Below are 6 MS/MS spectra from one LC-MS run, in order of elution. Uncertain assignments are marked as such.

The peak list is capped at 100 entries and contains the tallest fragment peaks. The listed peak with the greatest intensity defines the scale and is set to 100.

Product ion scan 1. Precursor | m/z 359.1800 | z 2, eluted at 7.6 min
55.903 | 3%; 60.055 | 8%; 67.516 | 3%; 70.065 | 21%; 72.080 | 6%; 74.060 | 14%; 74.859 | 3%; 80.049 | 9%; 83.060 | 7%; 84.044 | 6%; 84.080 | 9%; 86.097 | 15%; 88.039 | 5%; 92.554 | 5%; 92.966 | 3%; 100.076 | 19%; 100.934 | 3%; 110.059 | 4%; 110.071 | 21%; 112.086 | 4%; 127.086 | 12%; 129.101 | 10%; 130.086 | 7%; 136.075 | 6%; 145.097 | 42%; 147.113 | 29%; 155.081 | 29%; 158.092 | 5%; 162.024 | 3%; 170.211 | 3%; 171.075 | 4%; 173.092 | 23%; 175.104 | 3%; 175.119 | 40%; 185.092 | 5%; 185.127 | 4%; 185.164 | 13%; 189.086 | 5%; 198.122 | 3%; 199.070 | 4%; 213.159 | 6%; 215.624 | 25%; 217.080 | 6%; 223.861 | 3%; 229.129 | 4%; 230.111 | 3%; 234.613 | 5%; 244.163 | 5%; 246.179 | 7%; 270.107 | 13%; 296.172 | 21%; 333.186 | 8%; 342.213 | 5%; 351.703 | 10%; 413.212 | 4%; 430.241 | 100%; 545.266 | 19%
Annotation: 175.119 -> y(1) +R | 333.186 -> y(3) +SA | 430.241 -> y(4) +P | 215.624 -> y(4)²⁺ | 545.266 -> y(5) +D | 173.092 -> b(2) +AT | 158.092 -> y(1)-NH3 | 229.129 -> y(2)-NH3 | 413.212 -> y(4)-NH3 | 155.081 -> b(2)-H2O | 270.107 -> b(3)-H2O | 145.097 -> a(2) | 185.092 -> internal-PS | 189.086 -> internal-TD-CO | 199.070 -> internal-TD-H2O | 217.080 -> internal-TD | 70.065 -> immonium P | 74.060 -> immonium T | 88.039 -> immonium D | 112.086 -> immonium R-NH3
First choice: ATDPSAR (45%)
Observed mass: 716.345 Da

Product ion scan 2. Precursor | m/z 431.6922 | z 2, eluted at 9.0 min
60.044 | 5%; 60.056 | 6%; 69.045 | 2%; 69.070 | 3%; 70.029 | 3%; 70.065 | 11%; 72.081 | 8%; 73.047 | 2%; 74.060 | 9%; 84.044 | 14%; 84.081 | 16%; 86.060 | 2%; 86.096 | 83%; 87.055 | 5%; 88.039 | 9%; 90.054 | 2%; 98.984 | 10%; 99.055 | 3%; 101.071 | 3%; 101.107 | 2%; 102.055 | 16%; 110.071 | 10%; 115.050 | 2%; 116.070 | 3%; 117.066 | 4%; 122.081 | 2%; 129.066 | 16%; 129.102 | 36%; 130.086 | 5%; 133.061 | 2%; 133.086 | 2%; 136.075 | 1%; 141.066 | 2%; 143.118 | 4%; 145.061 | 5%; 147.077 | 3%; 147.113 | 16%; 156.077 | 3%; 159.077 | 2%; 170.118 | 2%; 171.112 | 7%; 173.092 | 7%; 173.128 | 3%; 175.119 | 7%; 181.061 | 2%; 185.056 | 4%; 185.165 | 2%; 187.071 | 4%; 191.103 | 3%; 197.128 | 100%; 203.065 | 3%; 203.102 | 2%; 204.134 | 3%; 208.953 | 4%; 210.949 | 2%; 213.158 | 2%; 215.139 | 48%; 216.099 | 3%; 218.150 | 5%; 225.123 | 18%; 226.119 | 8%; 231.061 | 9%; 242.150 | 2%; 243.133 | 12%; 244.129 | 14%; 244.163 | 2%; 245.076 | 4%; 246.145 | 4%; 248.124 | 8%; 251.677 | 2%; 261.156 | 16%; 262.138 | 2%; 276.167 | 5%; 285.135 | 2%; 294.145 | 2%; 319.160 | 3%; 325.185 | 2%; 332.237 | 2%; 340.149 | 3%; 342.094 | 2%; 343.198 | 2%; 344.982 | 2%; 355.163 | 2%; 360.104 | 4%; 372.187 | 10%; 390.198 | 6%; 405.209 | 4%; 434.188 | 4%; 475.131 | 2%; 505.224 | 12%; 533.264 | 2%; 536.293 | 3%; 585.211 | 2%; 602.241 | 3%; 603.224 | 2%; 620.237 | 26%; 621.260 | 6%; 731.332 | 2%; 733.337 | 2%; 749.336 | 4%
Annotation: 147.113 -> y(1) +K | 261.156 -> y(2) +N | 390.198 -> y(3) +E | 505.224 -> y(4) +D | 733.337 -> y(6) +ID | 243.133 -> b(2) +EI | 129.102 -> y(1)-H2O | 130.086 -> y(1)-NH3 | 244.129 -> y(2)-NH3 | 372.187 -> y(3)-H2O | 603.224 -> y(5)-NH3 | 225.123 -> b(2)-H2O | 340.149 -> b(3)-H2O | 102.055 -> a(1) | 215.139 -> a(2) | 342.094 -> internal-DDE-H2O | 360.104 -> internal-DDE | 84.044 -> immonium E-H2O | 84.081 -> immonium K-NH3 | 86.096 -> immonium L/I | 87.055 -> immonium N | 88.039 -> immonium D | 101.107 -> immonium K
First choice: EIDDENK (95%)
PTMs: none
Elemental formula: C34H55N9O17
Observed mass: 861.370 Da

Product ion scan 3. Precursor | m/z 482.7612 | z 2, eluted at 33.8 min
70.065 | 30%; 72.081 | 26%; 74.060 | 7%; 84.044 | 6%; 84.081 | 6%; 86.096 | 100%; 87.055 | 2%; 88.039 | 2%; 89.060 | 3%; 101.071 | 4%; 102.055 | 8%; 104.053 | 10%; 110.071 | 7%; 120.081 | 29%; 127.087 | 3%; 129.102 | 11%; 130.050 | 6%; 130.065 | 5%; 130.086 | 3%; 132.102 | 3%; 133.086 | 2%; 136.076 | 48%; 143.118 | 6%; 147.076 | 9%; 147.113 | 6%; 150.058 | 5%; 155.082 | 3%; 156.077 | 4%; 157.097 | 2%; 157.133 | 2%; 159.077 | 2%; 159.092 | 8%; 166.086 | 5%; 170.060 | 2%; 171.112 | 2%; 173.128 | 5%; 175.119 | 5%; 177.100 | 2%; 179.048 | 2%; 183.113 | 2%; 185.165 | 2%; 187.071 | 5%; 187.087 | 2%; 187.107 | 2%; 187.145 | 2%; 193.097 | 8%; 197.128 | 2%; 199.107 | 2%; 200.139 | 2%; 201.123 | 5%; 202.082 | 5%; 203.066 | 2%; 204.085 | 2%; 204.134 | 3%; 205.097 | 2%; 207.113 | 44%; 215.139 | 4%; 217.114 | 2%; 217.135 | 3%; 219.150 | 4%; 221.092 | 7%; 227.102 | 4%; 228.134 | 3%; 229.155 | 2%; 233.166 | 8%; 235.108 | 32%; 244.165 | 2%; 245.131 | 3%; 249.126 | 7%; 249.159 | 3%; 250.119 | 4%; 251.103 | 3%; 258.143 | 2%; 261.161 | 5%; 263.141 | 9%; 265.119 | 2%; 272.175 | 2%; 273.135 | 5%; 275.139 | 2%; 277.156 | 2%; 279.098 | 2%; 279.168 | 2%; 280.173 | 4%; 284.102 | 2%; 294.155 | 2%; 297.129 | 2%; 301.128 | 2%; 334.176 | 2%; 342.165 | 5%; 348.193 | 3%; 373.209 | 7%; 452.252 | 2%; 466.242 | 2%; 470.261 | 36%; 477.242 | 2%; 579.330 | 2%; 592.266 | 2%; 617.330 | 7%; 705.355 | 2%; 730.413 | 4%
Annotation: 147.113 -> y(1) +K | 373.209 -> y(3) +PE | 470.261 -> y(4) +P | 617.330 -> y(5) +F | 730.413 -> y(6) +L | 235.108 -> b(2) +AY | 348.193 -> b(3) +L | 129.102 -> y(1)-H2O | 130.086 -> y(1)-NH3 | 258.143 -> y(2)-H2O | 452.252 -> y(4)-H2O | 207.113 -> a(2) | 199.107 -> internal-PE-CO | 227.102 -> internal-PE | 233.166 -> internal-LF-CO | 249.159 -> internal-YL-CO | 261.161 -> internal-LF | 277.156 -> internal-YL | 70.065 -> immonium P | 84.044 -> immonium E-H2O | 84.081 -> immonium K-NH3 | 86.096 -> immonium L/I | 102.055 -> immonium E | 120.081 -> immonium F | 136.076 -> immonium Y
First choice: AYLFPPEK (65%)
Observed mass: 963.508 Da

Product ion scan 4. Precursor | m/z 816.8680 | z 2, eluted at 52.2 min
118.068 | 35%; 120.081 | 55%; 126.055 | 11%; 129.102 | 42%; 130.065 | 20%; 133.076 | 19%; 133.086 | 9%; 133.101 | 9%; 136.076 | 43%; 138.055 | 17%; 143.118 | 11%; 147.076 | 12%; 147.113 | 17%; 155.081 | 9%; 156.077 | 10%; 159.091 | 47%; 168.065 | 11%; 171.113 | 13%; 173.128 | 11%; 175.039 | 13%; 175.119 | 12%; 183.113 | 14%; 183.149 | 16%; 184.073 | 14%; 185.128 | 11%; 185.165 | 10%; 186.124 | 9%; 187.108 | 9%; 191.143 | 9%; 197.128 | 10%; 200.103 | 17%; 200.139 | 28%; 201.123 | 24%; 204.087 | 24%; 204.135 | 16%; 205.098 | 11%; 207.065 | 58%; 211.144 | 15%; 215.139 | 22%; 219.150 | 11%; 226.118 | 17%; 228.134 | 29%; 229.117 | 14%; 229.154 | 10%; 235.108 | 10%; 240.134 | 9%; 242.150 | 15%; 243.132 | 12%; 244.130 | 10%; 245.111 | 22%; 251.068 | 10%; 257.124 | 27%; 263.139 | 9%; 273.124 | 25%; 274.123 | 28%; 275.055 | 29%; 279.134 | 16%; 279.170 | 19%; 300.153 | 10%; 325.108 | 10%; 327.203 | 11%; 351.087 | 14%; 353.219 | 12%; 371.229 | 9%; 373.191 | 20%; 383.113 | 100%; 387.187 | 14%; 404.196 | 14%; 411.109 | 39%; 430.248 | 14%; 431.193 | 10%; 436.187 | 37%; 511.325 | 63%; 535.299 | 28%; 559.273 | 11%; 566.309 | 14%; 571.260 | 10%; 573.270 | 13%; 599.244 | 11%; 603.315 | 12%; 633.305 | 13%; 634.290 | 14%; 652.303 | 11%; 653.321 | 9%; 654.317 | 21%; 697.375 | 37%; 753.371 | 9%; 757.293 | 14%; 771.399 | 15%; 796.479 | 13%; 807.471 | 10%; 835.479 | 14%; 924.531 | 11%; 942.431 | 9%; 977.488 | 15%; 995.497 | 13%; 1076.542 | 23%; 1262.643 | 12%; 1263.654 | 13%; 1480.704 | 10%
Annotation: -
First choice: no reliable match
Observed mass: 1631.721 Da

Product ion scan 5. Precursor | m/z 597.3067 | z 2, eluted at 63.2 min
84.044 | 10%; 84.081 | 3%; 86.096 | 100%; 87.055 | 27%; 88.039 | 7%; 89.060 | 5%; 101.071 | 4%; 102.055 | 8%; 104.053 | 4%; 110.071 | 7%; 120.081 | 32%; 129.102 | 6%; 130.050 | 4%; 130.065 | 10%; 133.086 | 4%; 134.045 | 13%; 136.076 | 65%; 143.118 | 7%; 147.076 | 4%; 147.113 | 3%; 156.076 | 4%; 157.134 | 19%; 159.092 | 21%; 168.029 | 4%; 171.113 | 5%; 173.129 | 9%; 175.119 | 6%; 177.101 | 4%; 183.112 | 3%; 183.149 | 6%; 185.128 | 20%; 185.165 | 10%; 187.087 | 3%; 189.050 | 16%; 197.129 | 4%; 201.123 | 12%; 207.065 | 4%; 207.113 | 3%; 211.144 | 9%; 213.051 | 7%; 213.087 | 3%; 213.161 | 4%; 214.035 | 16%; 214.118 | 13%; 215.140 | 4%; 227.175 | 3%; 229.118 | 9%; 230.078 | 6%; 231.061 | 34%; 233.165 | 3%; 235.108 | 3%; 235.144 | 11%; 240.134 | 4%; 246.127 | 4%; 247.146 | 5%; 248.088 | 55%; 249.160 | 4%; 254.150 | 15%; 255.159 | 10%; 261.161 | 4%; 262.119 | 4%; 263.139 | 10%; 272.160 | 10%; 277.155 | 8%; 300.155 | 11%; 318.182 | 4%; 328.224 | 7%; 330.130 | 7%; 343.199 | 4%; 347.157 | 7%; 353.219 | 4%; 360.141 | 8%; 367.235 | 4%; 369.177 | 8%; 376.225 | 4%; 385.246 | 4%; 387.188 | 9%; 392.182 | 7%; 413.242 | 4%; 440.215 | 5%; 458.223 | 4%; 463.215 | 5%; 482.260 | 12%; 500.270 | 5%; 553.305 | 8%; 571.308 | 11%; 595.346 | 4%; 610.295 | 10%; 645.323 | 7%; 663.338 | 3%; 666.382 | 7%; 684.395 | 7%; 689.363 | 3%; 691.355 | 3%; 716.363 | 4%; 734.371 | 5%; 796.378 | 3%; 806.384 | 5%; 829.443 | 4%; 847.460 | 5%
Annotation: 147.113 -> y(1) +K | 171.113 -> b(2) +IG | 300.155 -> b(3) +E | 387.188 -> b(4) +S | 500.270 -> b(5) +I | 571.308 -> b(6) +A | 684.395 -> b(7) +I | 129.102 -> y(1)-H2O | 369.177 -> b(4)-H2O | 482.260 -> b(5)-H2O | 553.305 -> b(6)-H2O | 666.382 -> b(7)-H2O | 143.118 -> a(2) | 272.160 -> a(3) | 385.246 -> internal-SIAI | 84.044 -> immonium E-H2O | 84.081 -> immonium K-NH3 | 86.096 -> immonium L/I | 102.055 -> immonium E | 104.053 -> immonium M
First choice: IGESIAIESM[Oxidation]K (55%)
Observed mass: 1192.599 Da

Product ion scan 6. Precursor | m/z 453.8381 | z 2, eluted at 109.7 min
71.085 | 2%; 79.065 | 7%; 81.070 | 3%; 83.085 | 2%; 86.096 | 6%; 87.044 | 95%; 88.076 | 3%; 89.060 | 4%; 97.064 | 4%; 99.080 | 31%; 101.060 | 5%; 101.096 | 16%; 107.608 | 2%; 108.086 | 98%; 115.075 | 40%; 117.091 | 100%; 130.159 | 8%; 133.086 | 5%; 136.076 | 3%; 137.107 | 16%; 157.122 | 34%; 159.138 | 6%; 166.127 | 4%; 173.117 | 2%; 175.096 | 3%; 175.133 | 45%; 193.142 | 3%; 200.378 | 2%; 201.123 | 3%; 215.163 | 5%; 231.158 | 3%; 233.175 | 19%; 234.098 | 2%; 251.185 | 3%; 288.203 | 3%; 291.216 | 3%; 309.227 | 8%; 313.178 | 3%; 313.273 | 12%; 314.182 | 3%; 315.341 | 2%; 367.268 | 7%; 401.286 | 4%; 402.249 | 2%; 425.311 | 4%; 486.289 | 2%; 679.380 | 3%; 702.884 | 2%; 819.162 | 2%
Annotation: -
First choice: no confident match
Observed mass: 905.662 Da

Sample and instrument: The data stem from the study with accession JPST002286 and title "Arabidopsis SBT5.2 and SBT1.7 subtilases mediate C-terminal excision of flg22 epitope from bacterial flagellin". The study sought Arabidopsis apoplastic proteases that cleave bacterial flagellin at the C-terminus of the flg22 epitope. Proteins secreted into submerged culture medium were separated by native two-dimensional electrophoresis, active gel pieces were found with a fluorescence-quenching substrate and identified by in-gel digestion proteomics. Flagellin digests made with medium from wild-type and subtilase mutant plants were compared, and the leaf apoplast proteome was compared with the submerged culture medium proteome. Recorded for this sample: organism: Arabidopsis thaliana; strain: Columbia; material: leaf apoplastic fluid; genotype: wild type; extract: Lys-C/trypsin digest. The protease here was trypsin. Fragment spectra were generated by HCD and measured on Q Exactive.